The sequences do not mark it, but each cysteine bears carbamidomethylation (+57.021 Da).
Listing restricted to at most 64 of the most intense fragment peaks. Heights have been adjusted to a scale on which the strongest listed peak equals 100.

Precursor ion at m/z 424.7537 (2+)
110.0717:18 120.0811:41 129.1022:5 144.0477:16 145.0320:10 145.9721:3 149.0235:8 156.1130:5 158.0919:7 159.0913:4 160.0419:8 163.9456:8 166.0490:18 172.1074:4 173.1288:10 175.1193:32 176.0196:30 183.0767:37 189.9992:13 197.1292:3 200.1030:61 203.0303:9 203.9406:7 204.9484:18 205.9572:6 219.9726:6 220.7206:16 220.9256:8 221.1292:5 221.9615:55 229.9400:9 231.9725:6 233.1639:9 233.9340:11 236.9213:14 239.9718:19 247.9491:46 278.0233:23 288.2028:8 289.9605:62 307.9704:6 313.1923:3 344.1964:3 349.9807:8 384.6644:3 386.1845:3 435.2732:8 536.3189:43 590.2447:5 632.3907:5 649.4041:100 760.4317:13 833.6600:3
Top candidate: AQLTFLR 99%
Elemental formula: C39H65N11O10
Monoisotopic mass: 847.4916 Da
Matched intensity: 40%
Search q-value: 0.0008
Observed mass: 847.493 Da
Marked peaks:
- 649.4041: y_5
- 200.1030: b_2
- 536.3189: y_4
- 120.0811: imm. F
- 183.0767: b_2-17
- 175.1193: y_1
- 760.4317: y_6-17
- 288.2028: y_2
- 435.2732: y_3
- 158.0919: y_1-17
- 172.1074: a_2
- 313.1923: b_3

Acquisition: Digest: trypsin. Run on Orbitrap Fusion. These are deconvoluted peaks, so an ion of higher charge, the precursor included, can appear at its 1+ m/z.